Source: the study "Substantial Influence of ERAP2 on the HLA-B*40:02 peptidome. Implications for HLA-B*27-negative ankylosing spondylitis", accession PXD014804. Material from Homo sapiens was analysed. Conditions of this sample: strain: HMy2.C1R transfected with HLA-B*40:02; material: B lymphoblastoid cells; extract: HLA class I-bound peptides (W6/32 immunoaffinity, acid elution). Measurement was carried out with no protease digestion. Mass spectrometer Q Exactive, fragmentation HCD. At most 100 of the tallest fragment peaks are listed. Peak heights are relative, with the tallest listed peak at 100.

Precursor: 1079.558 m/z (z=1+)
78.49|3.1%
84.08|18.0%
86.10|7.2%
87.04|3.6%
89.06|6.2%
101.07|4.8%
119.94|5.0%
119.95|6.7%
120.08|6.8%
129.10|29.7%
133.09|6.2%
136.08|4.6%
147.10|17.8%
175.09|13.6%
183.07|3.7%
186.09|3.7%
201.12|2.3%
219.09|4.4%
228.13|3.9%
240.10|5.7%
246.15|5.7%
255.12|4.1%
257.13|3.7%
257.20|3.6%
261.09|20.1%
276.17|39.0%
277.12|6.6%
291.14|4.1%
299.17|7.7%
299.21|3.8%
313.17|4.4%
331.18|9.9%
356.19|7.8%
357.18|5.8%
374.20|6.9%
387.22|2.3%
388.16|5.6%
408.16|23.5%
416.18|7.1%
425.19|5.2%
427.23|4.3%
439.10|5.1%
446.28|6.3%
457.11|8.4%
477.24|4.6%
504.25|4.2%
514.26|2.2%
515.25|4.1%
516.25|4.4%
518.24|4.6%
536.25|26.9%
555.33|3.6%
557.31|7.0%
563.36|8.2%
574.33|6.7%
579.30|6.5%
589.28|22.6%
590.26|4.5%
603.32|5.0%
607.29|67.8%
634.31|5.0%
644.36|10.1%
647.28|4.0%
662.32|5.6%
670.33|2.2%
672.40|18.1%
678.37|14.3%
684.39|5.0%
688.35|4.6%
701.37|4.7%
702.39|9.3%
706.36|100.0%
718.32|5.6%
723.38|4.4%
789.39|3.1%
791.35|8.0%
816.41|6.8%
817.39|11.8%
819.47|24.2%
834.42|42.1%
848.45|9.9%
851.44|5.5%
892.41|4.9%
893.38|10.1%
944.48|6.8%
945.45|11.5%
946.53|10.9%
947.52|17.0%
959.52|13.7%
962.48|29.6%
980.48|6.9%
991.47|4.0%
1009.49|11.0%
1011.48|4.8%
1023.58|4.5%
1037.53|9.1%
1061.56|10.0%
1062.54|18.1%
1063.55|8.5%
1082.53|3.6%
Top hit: MEFKAVQQV
Confidence in the match: secure, 99%
PTMs: none
Calculated mass: 1078.5481 Da
Cleavages seen: 7 of 8
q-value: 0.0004
Source protein: Proteasome maturation protein (POMP, Q9Y244)
Protein's organism: Homo sapiens
Measured neutral mass: 1078.551 Da
Explained peaks:
b6+ 706.36
b5+ 607.29
b7+ 834.42
internal FK 276.17
b8+ 962.48
b4+ 536.25
y7+ 819.47
b3+ 408.16
b5-H2O+ 589.28
b2+ 261.09
prec-NH3+ 1062.54
y6+ 672.40
imm. K-NH3 84.08
a6+ 678.37
b7-NH3+ 817.39
b8-NH3+ 945.45
y3-H2O+ 356.19
internal AVQ 299.17
y3+ 374.20
imm. F 120.08
b7-H2O+ 816.41
b8-H2O+ 944.48
internal EF 277.12
a5+ 579.30
internal FKAV 446.28
y2+ 246.15
imm. Q 101.07
b6-H2O+ 688.35
b4-H2O+ 518.24
internal AVQQ 427.23
y2-H2O+ 228.13
internal KAV 299.21
internal QQ 257.13